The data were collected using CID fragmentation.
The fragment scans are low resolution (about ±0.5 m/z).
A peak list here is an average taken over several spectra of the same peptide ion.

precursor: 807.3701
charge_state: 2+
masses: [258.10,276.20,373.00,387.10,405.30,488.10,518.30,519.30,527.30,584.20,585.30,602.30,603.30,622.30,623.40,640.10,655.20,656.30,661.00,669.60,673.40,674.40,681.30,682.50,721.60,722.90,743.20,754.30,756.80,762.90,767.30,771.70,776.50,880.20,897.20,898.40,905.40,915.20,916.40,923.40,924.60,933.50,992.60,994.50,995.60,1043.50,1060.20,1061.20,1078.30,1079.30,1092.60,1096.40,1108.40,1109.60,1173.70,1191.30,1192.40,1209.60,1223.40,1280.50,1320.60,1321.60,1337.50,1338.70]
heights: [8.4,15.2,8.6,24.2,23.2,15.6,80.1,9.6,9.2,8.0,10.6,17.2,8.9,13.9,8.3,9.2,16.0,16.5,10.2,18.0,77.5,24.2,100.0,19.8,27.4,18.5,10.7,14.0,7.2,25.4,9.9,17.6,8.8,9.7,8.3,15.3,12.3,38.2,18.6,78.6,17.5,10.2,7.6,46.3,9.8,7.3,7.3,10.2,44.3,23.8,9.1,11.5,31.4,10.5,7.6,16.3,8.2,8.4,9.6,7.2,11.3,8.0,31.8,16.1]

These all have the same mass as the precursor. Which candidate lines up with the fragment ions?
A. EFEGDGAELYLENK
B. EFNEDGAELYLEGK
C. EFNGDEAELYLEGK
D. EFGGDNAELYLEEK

D, which is EFGGDNAELYLEEK. b and y ions matched to peaks: 4 for A, 6 for B, 7 for C and 15 for D.

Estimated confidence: 0.99
Fragment assignments: y5 (681.30); y4 (518.30); y7 (923.40); y8 (994.50); b10-18 (1078.30); y12 (1337.50); y9 (1108.40); y3-18 (387.10); b10-18 iso1 (1079.30); y3 (405.30); y12^2 (669.60); y7 iso1 (924.60); b6-18 (602.30); b5-18 (488.10); y2 (276.20); y7-18 or a9 (905.40); b10 (1096.40); b12-18 or y12-17 (1320.60); y9 iso1 (1109.60); b9 (933.50); y8 iso1 (995.60); y10 (1223.40); y4 iso1 (519.30); b6-18 iso1 (603.30); b4-18 (373.00); y2-18 (258.10); b11 (1209.60); y11 (1280.50)